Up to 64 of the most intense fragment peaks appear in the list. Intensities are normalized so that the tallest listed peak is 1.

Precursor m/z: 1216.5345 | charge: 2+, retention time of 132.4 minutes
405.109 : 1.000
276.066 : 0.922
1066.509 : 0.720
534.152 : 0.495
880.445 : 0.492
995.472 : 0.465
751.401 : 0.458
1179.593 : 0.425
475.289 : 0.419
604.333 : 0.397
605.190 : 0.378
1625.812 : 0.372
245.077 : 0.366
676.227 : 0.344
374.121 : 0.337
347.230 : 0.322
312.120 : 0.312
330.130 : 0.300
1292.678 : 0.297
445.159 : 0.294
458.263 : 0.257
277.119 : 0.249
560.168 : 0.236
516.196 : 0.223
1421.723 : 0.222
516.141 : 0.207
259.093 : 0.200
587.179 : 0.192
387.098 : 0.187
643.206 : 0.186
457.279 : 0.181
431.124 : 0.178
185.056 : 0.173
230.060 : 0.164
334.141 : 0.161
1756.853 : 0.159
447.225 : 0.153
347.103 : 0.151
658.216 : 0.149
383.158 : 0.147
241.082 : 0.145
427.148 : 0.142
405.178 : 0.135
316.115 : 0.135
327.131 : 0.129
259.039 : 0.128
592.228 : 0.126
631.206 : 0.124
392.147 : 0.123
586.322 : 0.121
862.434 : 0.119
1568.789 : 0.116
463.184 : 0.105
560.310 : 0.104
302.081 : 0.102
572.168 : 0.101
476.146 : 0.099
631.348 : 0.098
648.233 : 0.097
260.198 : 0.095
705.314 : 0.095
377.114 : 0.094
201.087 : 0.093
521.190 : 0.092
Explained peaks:
201.09: EA internal
241.08: EE-H2O internal
245.08: DE internal
259.09: EE internal
260.20: y2
276.07: b2
277.12: FE internal
312.12: EEA-H2O internal
316.12: ADE internal
330.13: EEA internal
334.14: GFE internal
347.23: y3
374.12: DEE internal
377.11: a3
387.10: b3-H2O
392.15: DEF internal
405.11: b3
405.18: FEQ internal
445.16: DEEA internal
447.23: GFEL internal
457.28: y4-H2O
458.26: y4-NH3
463.18: ADEF internal
475.29: y4
516.14: b4-H2O
521.19: DEFE internal
534.15: b4
586.32: y5-H2O
587.18: b5-H2O
604.33: y5
605.19: b5
648.23: a6
658.22: b6-H2O
676.23: b6
751.40: y6
862.43: y7-H2O
880.45: y7
995.47: y8
1066.51: y9
1179.59: y10
1292.68: y11
1421.72: y12
1568.79: y13
1625.81: y14
1756.85: y15
Suggested sequence: C(+57.02)DEEAAMGFELLADEFEQSIK (99%)
Calculated mass: 2431.0559 Da
Precursor mass error: -0.6 ppm
Bonds covered: 18 of 20
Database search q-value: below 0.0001
Protein's organism: Fusobacterium nucleatum
Order not fixed by the main ion series: C1-D2, I20-K21

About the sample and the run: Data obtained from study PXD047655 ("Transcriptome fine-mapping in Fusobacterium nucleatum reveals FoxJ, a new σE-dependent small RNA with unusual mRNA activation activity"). Sample: Fusobacterium nucleatum subsp. nucleatum ATCC 23726. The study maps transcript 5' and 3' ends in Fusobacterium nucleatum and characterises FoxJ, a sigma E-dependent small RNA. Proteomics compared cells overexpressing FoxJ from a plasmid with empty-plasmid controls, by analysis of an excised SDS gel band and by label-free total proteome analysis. Experimental condition: strain: ATCC 23726; material: cells; genome: NZ_CP028109.1. Proteins were cut into peptides with trypsin. Acquisition: HCD on Orbitrap Fusion.